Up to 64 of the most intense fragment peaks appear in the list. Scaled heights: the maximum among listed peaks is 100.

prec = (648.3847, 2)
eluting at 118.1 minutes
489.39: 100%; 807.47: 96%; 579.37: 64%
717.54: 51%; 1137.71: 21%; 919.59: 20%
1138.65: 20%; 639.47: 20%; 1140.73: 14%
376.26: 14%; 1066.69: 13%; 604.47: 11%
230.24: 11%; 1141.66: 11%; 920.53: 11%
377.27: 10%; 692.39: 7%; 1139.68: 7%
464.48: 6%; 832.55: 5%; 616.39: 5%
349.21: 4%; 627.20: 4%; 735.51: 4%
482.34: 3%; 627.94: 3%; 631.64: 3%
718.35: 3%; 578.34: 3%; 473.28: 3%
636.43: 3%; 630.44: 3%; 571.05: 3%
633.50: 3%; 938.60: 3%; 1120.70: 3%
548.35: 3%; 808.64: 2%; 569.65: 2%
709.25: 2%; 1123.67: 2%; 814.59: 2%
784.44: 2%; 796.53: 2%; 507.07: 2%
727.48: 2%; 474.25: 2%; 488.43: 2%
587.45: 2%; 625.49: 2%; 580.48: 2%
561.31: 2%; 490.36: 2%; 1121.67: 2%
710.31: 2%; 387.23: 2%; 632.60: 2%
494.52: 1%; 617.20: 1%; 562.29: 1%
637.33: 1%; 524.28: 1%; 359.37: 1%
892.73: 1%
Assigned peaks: y1 376.26, y2 489.39, y3 604.47, y4 717.54, y5 832.55, y6 919.59, b1 377.27, b3 579.37, b4 692.39, b5 807.47, y5-H2O 814.59, a1 349.21, prec-H2O++ 639.47, y2 isotope 490.36, b3 isotope 580.48, y4 isotope 718.35, b5 isotope 808.64
Assignment: (tmt)-FSDLDLK(tmt) - very high, 99%
Molecular formula: C54[13C]8H100N10[15N]2O17
Monoisotopic mass: 1294.7538 Da
Mass error: +0.8 ppm
Explained intensity: 68%
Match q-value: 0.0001
From protein: Thiosulfate sulfurtransferase/rhodanese-like domain-containing protein 2 (TSTD2, Q5T7W7)
Neutral mass: 1294.755 Da
Order not fixed by the main ion series: none

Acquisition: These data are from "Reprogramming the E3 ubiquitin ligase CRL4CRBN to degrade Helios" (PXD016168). The sample originates from Homo sapiens. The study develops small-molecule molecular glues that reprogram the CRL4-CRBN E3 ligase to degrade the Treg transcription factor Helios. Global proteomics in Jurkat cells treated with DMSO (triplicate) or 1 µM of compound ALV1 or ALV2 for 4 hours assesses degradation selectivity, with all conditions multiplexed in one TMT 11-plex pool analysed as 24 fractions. The sample: run type: fraction series; strain: Jurkat; material: cells; health: T-cell acute lymphoblastic leukemia cell line; time: 4 hours; tmt channels: vehicle (DMSO) x3, ALV1 1 µM, ALV2 1 µM; fraction: 12. Protein digestion was performed with trypsin. Mass spectrometer Orbitrap Fusion Lumos, fragmentation CID. The fragment scans are low resolution (about ±0.5 m/z).